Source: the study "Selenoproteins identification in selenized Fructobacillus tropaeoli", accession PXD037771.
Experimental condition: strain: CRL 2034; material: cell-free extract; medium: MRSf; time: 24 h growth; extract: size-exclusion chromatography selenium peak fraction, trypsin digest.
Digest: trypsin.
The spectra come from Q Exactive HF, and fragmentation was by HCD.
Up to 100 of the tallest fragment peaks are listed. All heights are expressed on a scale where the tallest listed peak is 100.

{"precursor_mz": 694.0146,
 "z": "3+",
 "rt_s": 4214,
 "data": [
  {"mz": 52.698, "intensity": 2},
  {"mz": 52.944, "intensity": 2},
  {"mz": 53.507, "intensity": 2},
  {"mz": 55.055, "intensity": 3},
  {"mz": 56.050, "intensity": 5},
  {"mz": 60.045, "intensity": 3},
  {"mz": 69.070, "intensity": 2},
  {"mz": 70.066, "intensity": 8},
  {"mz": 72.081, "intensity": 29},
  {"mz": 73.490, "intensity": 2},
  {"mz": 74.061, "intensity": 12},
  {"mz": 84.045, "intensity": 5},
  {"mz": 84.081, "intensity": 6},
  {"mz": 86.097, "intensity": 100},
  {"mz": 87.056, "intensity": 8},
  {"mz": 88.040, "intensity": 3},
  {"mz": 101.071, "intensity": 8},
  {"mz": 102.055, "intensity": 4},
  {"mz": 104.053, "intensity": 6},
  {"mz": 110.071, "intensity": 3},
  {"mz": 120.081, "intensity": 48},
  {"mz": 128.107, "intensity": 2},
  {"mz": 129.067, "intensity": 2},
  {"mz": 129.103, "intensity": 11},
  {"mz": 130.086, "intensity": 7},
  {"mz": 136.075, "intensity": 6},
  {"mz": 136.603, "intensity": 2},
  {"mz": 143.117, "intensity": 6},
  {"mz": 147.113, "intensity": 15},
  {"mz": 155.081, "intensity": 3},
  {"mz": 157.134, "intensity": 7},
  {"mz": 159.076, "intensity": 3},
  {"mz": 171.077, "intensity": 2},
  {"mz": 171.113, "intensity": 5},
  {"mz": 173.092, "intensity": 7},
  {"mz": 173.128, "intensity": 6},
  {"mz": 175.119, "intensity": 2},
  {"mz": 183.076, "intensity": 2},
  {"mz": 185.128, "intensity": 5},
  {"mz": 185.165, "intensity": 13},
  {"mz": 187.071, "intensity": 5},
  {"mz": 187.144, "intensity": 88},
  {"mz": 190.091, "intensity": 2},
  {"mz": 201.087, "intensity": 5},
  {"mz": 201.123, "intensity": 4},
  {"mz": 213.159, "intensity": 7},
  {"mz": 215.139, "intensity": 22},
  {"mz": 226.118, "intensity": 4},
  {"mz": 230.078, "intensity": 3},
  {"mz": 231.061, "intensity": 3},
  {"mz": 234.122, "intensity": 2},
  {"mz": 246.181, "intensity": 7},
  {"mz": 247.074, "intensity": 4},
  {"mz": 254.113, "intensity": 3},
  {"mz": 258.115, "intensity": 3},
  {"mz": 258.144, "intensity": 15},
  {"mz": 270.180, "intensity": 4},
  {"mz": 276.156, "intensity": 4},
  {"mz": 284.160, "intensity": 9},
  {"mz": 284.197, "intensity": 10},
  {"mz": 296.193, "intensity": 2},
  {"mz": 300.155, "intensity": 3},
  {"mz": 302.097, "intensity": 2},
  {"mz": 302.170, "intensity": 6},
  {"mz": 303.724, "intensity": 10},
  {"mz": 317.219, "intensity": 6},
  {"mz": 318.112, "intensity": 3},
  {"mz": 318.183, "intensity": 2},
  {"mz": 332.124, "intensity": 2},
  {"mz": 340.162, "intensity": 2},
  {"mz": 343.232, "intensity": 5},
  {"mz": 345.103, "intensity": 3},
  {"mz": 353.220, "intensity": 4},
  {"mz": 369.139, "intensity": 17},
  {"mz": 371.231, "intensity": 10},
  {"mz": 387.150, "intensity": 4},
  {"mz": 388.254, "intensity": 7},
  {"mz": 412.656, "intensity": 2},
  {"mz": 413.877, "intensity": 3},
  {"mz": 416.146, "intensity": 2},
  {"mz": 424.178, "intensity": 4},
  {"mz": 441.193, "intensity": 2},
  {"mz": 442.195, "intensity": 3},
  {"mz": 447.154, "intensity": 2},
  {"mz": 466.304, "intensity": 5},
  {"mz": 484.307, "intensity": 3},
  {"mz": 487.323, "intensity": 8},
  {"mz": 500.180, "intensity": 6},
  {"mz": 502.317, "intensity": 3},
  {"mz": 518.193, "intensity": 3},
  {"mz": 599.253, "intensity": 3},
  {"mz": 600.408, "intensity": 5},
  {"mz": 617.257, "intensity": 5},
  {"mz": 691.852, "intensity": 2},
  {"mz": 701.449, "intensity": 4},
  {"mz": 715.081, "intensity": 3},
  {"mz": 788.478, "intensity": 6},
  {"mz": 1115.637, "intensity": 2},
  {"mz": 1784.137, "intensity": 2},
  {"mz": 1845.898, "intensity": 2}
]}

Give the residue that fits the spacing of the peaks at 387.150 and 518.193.
The gap is 131.043, which matches methionine (M), residue mass 131.040.

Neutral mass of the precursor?
2079.022 Da; that is (m/z − 1.00728) times 3.

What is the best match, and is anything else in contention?
EAADMVLADDNFSTIVAAVK [0.99]

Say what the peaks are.
| m/z | ion |
|---|---|
| 86.097 | Imm-L/I |
| 187.144 | internal TI-CO |
| 120.081 | Imm-F |
| 72.081 | Imm-V |
| 215.139 | internal TI |
| 369.139 | b4-H2O |
| 147.113 | y1 |
| 185.165 | internal VL-CO |
| 74.061 | y1++ |
| 129.103 | y1-H2O |
| 284.197 | internal VLA |
| 371.231 | y4-NH3 |
| 284.160 | internal STI-H2O |
| 487.323 | y5 |
| 87.056 | Imm-N |
| 173.092 | a2 |
| 130.086 | y1-NH3 |
| 388.254 | y4 |
| 213.159 | internal VL |
| 246.181 | y2 |
| 157.134 | internal LA-CO |
| 143.117 | internal VA-CO |
| 84.081 | Imm-K-NH3 |
| 104.053 | Imm-M |
| 317.219 | y3 |
| 788.478 | y8 |
| 302.170 | internal STI |
| 500.180 | b5-H2O |
| 201.087 | b2 |
| 185.128 | internal LA |
| 84.045 | Imm-E-H2O |
| 617.257 | b6 |
| 187.071 | internal AD |
| 600.408 | y6 |
| 171.113 | internal VA |
| 102.055 | a1 |
| 387.150 | b4 |
| 701.449 | y7 |
| 247.074 | internal DM |
| 230.078 | internal DN |
| 254.113 | b3-H2O |
| 518.193 | b5 |
| 88.040 | Imm-D |
| 60.045 | Imm-S |
| 318.112 | internal ADM |
| 300.155 | internal LAD |
| 599.253 | b6-H2O |
| 159.076 | internal AD-CO |
| 231.061 | internal DD |
| 345.103 | internal DDN |
| 302.097 | internal ADD |
| 183.076 | b2-H2O |

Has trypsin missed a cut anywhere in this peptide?
None present.

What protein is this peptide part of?
P-type Ca(2+) transporter (pacL, A0A3F3H4F5), residues 652 to 671.

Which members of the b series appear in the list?
b2, b4, b5 and b6.